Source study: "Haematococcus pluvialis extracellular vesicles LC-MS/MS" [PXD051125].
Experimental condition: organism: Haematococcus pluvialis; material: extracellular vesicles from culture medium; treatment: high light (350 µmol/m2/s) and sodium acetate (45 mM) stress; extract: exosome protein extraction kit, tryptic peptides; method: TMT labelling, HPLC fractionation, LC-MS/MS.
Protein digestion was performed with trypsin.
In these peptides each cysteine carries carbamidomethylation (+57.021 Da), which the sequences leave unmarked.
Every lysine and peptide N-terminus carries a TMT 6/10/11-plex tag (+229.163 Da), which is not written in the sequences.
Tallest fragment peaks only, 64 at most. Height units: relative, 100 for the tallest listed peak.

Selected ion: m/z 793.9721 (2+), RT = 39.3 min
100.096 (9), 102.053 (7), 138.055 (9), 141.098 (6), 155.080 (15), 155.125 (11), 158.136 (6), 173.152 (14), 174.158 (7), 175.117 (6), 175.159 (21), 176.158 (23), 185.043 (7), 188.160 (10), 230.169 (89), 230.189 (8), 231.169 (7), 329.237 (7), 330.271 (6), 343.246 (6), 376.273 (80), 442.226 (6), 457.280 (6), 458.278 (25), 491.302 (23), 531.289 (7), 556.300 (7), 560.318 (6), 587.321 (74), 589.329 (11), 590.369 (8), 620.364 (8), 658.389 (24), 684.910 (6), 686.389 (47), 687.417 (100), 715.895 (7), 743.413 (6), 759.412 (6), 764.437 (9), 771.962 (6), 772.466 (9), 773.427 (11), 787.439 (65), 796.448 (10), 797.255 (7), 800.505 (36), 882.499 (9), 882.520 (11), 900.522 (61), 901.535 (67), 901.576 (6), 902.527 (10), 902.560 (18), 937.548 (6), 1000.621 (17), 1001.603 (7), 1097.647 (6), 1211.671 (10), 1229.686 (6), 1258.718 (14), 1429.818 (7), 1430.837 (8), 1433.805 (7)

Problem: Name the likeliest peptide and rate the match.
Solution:
1. VEEVTLPVDK | very high, 99%

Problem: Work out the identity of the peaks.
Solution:
y1	376.273
y2	491.302
y3	590.369
y4	687.417
y5	800.505
y7	1000.621
y9	1258.718
b1	329.237
b2	458.278
b3	587.321
b4	686.389
b5	787.439
b6	900.522
b9	1211.671
b6-H2O	882.520
intact tag	230.169

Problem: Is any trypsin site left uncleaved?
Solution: Missed sites: 0.

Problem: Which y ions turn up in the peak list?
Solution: y1, y2, y3, y4, y5, y7 and y9.

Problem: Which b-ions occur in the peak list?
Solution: b1, b2, b3, b4, b5, b6 and b9.

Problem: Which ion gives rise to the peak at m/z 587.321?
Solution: Peak at m/z 587.321, assigned b3: the first 3 residues (VEE), charge 1+.